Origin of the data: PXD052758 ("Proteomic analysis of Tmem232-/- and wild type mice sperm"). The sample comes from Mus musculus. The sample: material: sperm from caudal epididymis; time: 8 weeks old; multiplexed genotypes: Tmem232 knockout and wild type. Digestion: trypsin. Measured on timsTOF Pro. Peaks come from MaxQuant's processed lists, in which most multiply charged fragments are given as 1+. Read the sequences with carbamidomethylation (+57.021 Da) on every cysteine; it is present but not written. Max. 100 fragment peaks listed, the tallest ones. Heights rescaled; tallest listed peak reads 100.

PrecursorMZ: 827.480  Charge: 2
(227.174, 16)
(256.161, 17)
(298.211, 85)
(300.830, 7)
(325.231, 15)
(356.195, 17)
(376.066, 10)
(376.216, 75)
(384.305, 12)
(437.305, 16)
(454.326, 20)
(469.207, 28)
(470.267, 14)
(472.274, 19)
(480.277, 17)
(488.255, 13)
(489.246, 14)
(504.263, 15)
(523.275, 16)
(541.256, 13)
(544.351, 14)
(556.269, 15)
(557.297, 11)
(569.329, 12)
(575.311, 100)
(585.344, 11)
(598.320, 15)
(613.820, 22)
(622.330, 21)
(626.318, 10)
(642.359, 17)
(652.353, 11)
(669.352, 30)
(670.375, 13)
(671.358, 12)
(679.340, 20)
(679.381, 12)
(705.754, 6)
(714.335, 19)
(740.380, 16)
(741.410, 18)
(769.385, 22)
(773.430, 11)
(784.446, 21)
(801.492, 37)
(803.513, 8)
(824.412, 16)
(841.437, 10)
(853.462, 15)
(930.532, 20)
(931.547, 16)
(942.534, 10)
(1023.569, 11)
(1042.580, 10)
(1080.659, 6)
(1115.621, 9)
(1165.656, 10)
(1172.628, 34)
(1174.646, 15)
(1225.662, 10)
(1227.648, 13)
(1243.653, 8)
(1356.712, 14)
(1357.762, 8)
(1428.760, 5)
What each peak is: [(376.216, "y3"), (575.311, "y5"), (930.532, "y8"), (1172.628, "y11"), (1243.653, "y12"), (622.330, "y12(2+)"), (227.174, "b2"), (298.211, "b3"), (853.462, "b9"), (557.297, "y5-H2O"), (670.375, "y6-H2O"), (671.358, "y6-NH3"), (784.446, "y7-NH3"), (1225.662, "y12-H2O"), (613.820, "y12-NH3(2+)")]
Top hit: ILAIAGGQELLAQTQK
Estimated confidence: 99%
Modified residues: none
Elemental formula: C73H128N20O23
Intensity explained: 39%
Bonds covered: 8 of 15
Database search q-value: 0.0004
From protein: Protein transport protein Sec31A (Sec31a, Q3UPL0)
Location: 599-614
Order taken from the database: G6-Q8, A12-Q13, T14-K16